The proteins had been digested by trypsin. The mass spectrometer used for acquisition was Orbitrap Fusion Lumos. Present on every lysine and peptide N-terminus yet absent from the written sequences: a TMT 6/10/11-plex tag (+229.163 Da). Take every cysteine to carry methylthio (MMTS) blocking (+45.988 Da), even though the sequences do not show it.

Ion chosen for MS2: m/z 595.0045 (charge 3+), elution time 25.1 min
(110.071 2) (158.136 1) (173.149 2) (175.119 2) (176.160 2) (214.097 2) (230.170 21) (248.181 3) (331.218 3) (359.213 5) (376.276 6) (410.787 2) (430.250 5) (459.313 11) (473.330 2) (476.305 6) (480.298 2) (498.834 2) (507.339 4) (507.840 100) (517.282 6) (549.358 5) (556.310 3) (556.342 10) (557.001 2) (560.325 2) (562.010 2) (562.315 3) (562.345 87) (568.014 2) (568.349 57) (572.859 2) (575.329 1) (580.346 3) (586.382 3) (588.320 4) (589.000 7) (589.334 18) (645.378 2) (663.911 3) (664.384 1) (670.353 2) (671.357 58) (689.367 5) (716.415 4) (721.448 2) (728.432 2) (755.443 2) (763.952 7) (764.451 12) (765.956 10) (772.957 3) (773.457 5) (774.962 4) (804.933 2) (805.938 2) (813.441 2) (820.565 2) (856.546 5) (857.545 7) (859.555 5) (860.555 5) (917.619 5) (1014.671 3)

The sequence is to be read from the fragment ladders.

Converting the precursor at m/z 595.0045 (3+) to neutral mass gives 1781.992 Da.

Start at 19.018 (water plus a proton) and follow the y series from the C-terminus:
y1 376.276: +357.258 = K(+229.16)
y3 820.565: +444.289 = a gap (could be K(+229.16) + S, in either order)
y4 917.619: +97.054 = P
y5 1014.671: +97.052 = P
Step from the final y ion to the whole peptide (MH+): 768.33 = a stretch that the mass alone does not identify

With a proton (1.007) as the starting point, the b ladder from the N-terminus reads:
b1 359.213: +358.206 = E with the terminal +229.16
b2 430.250: +71.037 = A
b3 517.282: +87.032 = S
b4 588.320: +71.038 = A

Across the two ladders, b 588.320 to the complement of y 1014.671: 181.02 = T(+79.97)

Sequence with mass gaps: EASAT[+79.9663]PP[444.289]K.

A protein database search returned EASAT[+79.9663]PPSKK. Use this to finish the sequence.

444.289 Da is SK[+229.1629], whose residues add up to 444.290.
Whole peptide: calculated 1781.990 Da, measured 1781.992.

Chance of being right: 99%
Identified fragments:
whole tag	230.170
a(1)+	331.218
b(1)+	359.213
y(1)+	376.276
y(3)++	410.787
b(2)+	430.250
y(4)++	459.313
y(5)-H2O++	498.834
y(5)++	507.840
b(3)+	517.282
y(6)-H3PO4++	549.358
a(4)+	560.325
precursor-H3PO4+++	562.345
b(4)+	588.320
precursor-H2O+++	589.000
precursor-NH3+++	589.334
y(9)-H3PO4++	663.911
b(5)-H3PO4+	671.357
y(3)+	820.565
y(4)+	917.619
y(5)+	1014.671